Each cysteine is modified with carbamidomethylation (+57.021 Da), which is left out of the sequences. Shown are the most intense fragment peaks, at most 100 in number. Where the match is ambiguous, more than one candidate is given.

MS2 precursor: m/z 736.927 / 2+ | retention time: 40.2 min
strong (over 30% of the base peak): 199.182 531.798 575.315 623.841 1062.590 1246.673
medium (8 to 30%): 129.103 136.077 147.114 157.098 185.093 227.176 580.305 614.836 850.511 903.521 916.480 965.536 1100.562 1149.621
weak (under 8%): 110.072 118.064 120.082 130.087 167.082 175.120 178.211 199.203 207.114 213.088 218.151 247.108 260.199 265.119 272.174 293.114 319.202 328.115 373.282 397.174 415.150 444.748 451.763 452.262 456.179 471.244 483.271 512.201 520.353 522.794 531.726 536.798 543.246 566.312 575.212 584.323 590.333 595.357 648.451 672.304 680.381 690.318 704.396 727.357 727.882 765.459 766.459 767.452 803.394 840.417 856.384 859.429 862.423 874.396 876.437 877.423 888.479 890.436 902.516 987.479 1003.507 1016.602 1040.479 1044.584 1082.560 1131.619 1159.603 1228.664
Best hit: IIPSPDDSKFLLK (0.99)
Bond coverage: 11 of 12
Neutral mass: 1471.839 Da
Order not fixed by the main ion series: D7-S8
Assignments: 120.082: imm F; 129.103: y(1)-H2O; 130.087: y(1)-NH3; 147.114: y(1); 157.098: internal PS-CO; 167.082: internal PS-H2O; 185.093: internal PS; 199.182: a(2); 213.088: internal PD; 227.176: b(2); 260.199: y(2); 328.115: internal PDD; 373.282: y(3); 397.174: internal PSPD; 415.150: internal SPDD; 483.271: y(8)²⁺; 512.201: internal PSPDD; 520.353: y(4); 522.794: y(9)-H2O²⁺; 531.798: y(9)²⁺; 543.246: internal PDDSK; 566.312: y(10)-H2O²⁺; 575.315: y(10)²⁺; 614.836: y(11)-H2O²⁺; 623.841: y(11)²⁺; 648.451: y(5); 680.381: y(12)²⁺; 690.318: internal PDDSKF; 850.511: y(7); 965.536: y(8); 1044.584: y(9)-H2O; 1062.590: y(9); 1082.560: b(10)-H2O; 1100.562: b(10); 1131.619: y(10)-H2O; 1149.621: y(10); 1228.664: y(11)-H2O; 1246.673: y(11)

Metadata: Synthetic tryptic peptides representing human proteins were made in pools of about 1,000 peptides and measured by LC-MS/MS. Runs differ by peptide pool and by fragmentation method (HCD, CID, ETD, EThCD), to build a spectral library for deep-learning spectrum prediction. The sample: run type: standard; material: synthetic tryptic peptide pool. The spectra come from Orbitrap Fusion ETD, and fragmentation was by HCD. No biological sample was used; the peptides were synthesised.